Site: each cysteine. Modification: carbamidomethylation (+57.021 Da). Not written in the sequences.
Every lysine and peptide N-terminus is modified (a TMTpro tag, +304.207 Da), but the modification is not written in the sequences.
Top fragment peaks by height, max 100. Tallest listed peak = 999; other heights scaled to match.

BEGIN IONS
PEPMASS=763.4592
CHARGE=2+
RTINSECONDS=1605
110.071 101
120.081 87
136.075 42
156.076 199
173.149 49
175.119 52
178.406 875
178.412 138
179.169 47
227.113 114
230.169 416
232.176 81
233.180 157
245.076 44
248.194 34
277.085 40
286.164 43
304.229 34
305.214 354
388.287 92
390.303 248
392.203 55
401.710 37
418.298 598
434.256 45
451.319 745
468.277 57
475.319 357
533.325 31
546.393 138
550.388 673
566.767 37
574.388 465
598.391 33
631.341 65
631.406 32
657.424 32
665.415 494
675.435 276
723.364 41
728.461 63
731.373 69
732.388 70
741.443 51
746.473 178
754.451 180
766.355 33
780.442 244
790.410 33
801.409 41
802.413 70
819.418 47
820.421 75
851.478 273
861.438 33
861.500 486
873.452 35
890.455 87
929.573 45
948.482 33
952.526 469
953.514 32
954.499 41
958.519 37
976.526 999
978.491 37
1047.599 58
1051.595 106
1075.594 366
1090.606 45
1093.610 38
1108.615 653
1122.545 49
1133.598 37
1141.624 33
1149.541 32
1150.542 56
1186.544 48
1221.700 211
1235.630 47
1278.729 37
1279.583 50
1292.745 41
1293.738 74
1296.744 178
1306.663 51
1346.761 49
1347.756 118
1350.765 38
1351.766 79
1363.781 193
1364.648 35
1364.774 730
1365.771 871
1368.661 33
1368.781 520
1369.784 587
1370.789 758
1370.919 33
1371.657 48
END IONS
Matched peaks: 305.214 [intact tag], 390.303 [a1], 418.298 [b1], 451.319 [y1], 475.319 [b2], 546.393 [a3], 550.388 [y2], 574.388 [b3], 657.424 [b4-H2O], 665.415 [y3], 675.435 [b4], 728.461 [b5-H2O], 746.473 [b5], 754.451 [parent-H2O^2], 780.442 [y4], 851.478 [y5], 861.500 [b6], 952.526 [y6], 958.519 [b7-H2O], 976.526 [b7], 1047.599 [a8], 1051.595 [y7], 1075.594 [b8], 1090.606 [y8-H2O], 1108.615 [y8]
Proposed peptide: LGVTAN(deam)DVK
Conf.: firm
Theoretical neutral mass: 1524.9009 Da; Error: +2.0 ppm; Bond coverage: 8 of 8; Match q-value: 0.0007; Source protein: Malate dehydrogenase, cytoplasmic (MDH1, P40925); Residues: 171-179; Species: Homo sapiens; Stretches of unproven order: none

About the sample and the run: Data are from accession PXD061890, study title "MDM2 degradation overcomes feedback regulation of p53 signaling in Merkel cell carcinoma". organism=Homo sapiens. Proteolytic enzyme: trypsin. Setup: Orbitrap Fusion Lumos, HCD.